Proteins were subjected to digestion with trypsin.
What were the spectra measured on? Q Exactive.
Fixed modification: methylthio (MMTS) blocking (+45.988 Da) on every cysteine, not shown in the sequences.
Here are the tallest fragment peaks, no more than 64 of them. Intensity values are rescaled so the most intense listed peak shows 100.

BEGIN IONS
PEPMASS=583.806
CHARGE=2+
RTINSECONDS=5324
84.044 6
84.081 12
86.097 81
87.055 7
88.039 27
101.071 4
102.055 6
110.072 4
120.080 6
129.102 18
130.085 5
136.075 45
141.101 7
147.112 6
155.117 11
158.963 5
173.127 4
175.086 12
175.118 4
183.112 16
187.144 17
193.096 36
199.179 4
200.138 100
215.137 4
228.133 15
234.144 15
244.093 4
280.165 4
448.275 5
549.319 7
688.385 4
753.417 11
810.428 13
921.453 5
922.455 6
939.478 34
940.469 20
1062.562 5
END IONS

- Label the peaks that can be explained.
  147.112 is y1+ +K, 234.144 is y2+ +S, 448.275 is y4+ +TL, 549.319 is y5+ +T, 810.428 is y7+ +NF, 939.478 is y8+ +E, 228.133 is b2+ +NI, 129.102 is y1-H2O+, 130.085 is y1-NH3+, 921.453 is y8-H2O+, 922.455 is y8-NH3+, 87.055 is a1+, 200.138 is a2+, 187.144 is TL-CO internal, 215.137 is TL internal, 244.093 is EN internal, 84.044 is Imm-E-H2O, 84.081 is Imm-K-NH3, 86.097 is Imm-L/I, 102.055 is Imm-E, 120.080 is Imm-F

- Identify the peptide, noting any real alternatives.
  NIENFTTLSK (firm)

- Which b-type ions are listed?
  b2.

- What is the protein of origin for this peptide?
  Protein virilizer (VIR1, P53185), residues 725 to 734.